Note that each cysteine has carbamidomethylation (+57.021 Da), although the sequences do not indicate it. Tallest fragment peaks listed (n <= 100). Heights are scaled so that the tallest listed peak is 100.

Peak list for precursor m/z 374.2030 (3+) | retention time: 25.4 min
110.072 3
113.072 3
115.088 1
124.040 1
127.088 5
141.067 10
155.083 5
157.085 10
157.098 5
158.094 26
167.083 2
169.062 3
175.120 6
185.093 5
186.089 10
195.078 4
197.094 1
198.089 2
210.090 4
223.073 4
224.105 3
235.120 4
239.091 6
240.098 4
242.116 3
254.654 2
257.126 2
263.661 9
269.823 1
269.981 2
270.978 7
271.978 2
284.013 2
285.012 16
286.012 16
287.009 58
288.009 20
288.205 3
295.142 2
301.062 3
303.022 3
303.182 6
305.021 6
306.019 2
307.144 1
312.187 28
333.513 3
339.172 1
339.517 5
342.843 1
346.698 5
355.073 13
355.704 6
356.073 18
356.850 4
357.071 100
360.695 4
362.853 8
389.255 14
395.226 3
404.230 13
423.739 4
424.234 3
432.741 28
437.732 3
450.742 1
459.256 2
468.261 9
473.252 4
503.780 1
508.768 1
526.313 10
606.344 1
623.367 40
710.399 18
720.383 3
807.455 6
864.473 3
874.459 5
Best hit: NAAGPSPHTLR
Estimated confidence: 99%
Modifications: none | Cleavages seen: 10 of 10 | Protein match: Rho GTPase-activating protein 17 (ARHGAP17, Q68EM7) | Taxon: Homo sapiens | Measured neutral mass: 1119.587 Da
Assignments: 110.072 = imm H, 158.094 = a(2), 169.062 = b(2)-17, 175.120 = y(1), 186.089 = b(2), 224.105 = int. GPS-18, 240.098 = b(3)-17, 242.116 = int. GPS, 254.654 = y(4)-18(2+), 257.126 = b(3), 263.661 = y(4)(2+), 288.205 = y(2), 303.182 = y(5)-18(2+), 312.187 = y(5)(2+), 339.172 = int. GPSP, 346.698 = y(6)-18(2+), 355.704 = y(6)(2+), 389.255 = y(3), 395.226 = y(7)-18(2+), 404.230 = y(7)(2+), 423.739 = y(8)-18(2+), 432.741 = y(8)(2+), 459.256 = y(9)-18(2+), 468.261 = y(9)(2+), 503.780 = y(10)(2+), 526.313 = y(4), 606.344 = y(5)-17, 623.367 = y(5), 710.399 = y(6), 807.455 = y(7), 864.473 = y(8)

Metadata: The specimen is from Homo sapiens. Ion dissociation was performed by HCD.